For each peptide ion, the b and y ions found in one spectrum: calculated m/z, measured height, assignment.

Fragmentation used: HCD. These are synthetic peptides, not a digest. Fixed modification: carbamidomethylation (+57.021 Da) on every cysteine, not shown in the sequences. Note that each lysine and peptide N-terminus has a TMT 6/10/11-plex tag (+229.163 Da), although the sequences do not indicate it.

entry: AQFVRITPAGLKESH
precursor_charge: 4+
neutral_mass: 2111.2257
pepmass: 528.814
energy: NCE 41
mass: [156.077, 243.109, 301.207, 365.208, 372.151, 416.256, 421.750, 429.266, 450.261, 472.798, 485.780, 523.321, 534.306, 571.848, 576.334, 581.034, 607.366, 624.049, 635.877, 641.372, 653.059, 675.403, 692.419, 729.409, 842.493, 899.515, 970.552, 1270.747]
int: [999, 280, 70, 30, 30, 150, 10, 160, 40, 50, 10, 300, 60, 10, 170, 290, 80, 410, 370, 20, 170, 60, 70, 50, 30, 30, 20, 10]
assignment: ["y1", "y2", "b1", "y4++", "y3", "b5++", "y5++", "b2", "y6++", "b6++", "y7++", "b7++", "y8++", "b8++", "b3", "b12+++", "b9++", "b13+++", "b10++", "y10++", "b14+++", "b4", "b11++", "y4", "y5", "y6", "y7", "b10"]

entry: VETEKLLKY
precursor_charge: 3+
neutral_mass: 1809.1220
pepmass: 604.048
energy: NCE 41
mass: [182.081, 329.239, 458.281, 523.318, 539.339, 559.329, 561.886, 579.860, 626.407, 636.402, 652.423, 676.931, 688.371, 741.453, 765.507, 1045.629, 1158.714, 1481.898]
int: [100, 899, 879, 659, 999, 390, 400, 669, 100, 539, 929, 659, 779, 719, 689, 190, 200, 190]
assignment: ["y1", "b1", "b2", "b5++", "y2", "b3", "y5++", "b6++", "y6++", "b7++", "y3", "y7++", "b4", "y8++", "y4", "b5", "b6", "y8"]

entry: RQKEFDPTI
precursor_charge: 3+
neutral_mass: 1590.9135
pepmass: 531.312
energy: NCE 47
mass: [132.102, 193.639, 233.150, 257.669, 330.202, 386.271, 436.298, 500.819, 514.330, 574.353, 631.867]
int: [433, 166, 400, 67, 166, 566, 100, 566, 333, 366, 999]
assignment: ["y1", "b1++", "y2", "b2++", "y3", "b1", "b3++", "b4++", "b2", "b5++", "b6++"]

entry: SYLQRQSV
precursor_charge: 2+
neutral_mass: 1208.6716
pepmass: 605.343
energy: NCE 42
mass: [118.086, 205.118, 317.202, 333.177, 439.258, 480.266, 489.278, 503.288, 546.804, 593.350, 617.337, 721.408, 730.421, 877.509, 893.484]
int: [140, 180, 440, 50, 330, 959, 180, 50, 90, 999, 110, 490, 130, 50, 120]
assignment: ["y1", "y2", "b1", "y3", "b5++", "b2", "y4", "b6++", "b7++", "b3", "y5", "b4", "y6", "b5", "y7"]

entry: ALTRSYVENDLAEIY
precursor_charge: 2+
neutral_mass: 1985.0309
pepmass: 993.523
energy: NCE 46
mass: [182.081, 295.165, 301.207, 414.291, 510.806, 515.339, 575.327, 632.348, 671.440, 689.862, 746.404, 758.472, 781.922, 921.536, 1020.604, 1263.689, 1378.716]
int: [170, 50, 490, 320, 50, 150, 180, 160, 50, 999, 50, 20, 10, 20, 20, 20, 70]
assignment: ["y1", "y2", "b1", "b2", "b7++", "b3", "b8++", "b9++", "b4", "b10++", "b11++", "b5", "b12++", "b6", "b7", "b9", "b10"]

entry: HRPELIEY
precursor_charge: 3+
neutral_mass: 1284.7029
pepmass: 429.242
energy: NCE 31
mass: [182.081, 262.169, 310.695, 375.216, 431.758, 488.301, 523.330, 552.822, 749.426, 862.510, 975.594]
int: [529, 30, 20, 899, 999, 649, 30, 699, 110, 180, 30]
assignment: ["y1", "b2++", "b3++", "b4++", "b5++", "b6++", "b2", "b7++", "b4", "b5", "b6"]

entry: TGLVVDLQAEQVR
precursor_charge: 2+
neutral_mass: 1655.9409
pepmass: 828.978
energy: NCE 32
mass: [175.119, 331.218, 388.239, 402.246, 501.323, 600.392, 602.326, 699.460, 730.384, 814.487, 843.468, 927.571, 958.495, 1055.630, 1057.564, 1126.667, 1156.632, 1326.738]
int: [619, 360, 170, 190, 430, 470, 280, 190, 100, 999, 909, 110, 200, 160, 250, 100, 100, 100]
assignment: ["y1", "b1", "b2", "y3", "b3", "b4", "y5", "b5", "y6", "b6", "y7", "b7", "y8", "b8", "y9", "b9", "y10", "y12"]

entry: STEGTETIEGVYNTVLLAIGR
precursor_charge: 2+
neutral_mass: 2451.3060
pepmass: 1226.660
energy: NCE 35
mass: [175.119, 232.140, 317.202, 345.224, 416.262, 418.250, 529.346, 547.292, 604.314, 642.430, 705.362, 741.498, 834.404, 842.546, 935.452, 956.589, 1048.536, 1119.652, 1177.579, 1234.600, 1275.742, 1333.668, 1404.785, 1496.732, 1517.869, 1610.775, 1618.916, 1711.822, 1747.959, 1810.891, 1849.007, 1906.028, 1923.975]
int: [230, 190, 380, 180, 330, 260, 210, 639, 230, 270, 310, 140, 669, 130, 519, 180, 420, 440, 589, 360, 999, 509, 719, 130, 280, 100, 390, 80, 190, 60, 120, 370, 80]
assignment: ["y1", "y2", "b1", "y3", "y4", "b2", "y5", "b3", "b4", "y6", "b5", "y7", "b6", "y8", "b7", "y9", "b8", "y10", "b9", "b10", "y12", "b11", "y13", "b12", "y14", "b13", "y15", "b14", "y16", "b15", "y17", "y18", "b16"]